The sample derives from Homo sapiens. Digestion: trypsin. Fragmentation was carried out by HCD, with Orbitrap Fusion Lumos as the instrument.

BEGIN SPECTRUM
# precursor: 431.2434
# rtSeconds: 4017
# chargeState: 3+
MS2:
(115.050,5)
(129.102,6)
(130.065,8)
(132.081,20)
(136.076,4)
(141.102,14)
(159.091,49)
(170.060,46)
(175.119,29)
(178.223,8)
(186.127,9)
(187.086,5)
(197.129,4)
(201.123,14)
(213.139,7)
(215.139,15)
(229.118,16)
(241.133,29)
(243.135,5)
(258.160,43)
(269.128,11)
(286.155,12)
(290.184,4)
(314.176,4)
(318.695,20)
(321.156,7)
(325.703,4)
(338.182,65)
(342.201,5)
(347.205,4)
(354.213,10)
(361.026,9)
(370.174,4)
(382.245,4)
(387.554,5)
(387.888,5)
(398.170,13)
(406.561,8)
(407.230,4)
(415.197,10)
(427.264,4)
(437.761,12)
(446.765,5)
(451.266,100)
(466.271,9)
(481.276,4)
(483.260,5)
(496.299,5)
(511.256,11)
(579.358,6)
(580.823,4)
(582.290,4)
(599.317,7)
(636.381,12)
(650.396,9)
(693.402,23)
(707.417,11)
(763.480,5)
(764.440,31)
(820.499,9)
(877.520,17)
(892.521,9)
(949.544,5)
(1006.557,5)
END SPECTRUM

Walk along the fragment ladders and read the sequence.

Given a precursor m/z of 431.2434 and a charge of 3+, the neutral mass equals 1290.708 Da.

The y ions, taken from the C-terminus, build up from water plus a proton (19.018):
y1 175.119: +156.101 = R
y2 338.182: +163.063 = Y
y3 451.266: +113.084 = L/I
y? 693.402: +242.136 = tentatively E + L/I, or K + N, order unknown
y? 764.440: +71.038 = A
y? 877.520: +113.080 = L/I
Beyond the last y ion, up to the whole peptide (MH+): 414.20 = residues not identified by this step

We read the b series from the N-terminus, starting from a proton (1.007):
b2 286.155: +285.148 = tentatively E + R, or V + W, order unknown
b3 415.197: +129.042 = E
b5 599.317: +184.120 = tentatively A + L/I, order unknown

Together the steps give {285.148}ELA{242.136}LYR, with each open stretch written as its mass. Each L may be isoleucine.

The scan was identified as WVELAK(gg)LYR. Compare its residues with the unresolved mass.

285.148: WV, 285.148 by calculation
242.136: K(gg), 242.138 by calculation
Calculated mass 1290.708 Da; observed 1290.708 Da.

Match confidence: near certain, 99%
Peak annotations:
y(3)	451.266
y(2)	338.182
imm W	159.091
a(2)	258.160
y(5)	764.440
y(1)	175.119
y(4)	693.402
y(6)	877.520
internal-VE	229.118
internal-EL-CO	215.139
internal-VE-CO	201.123
b(2)	286.155
b(3)	415.197
y(2)-NH3	321.156
b(5)	599.317
internal-EL	243.135
internal-VEL	342.201
imm Y	136.076
y(4) 2+	347.205
internal-LAK(gg)	427.264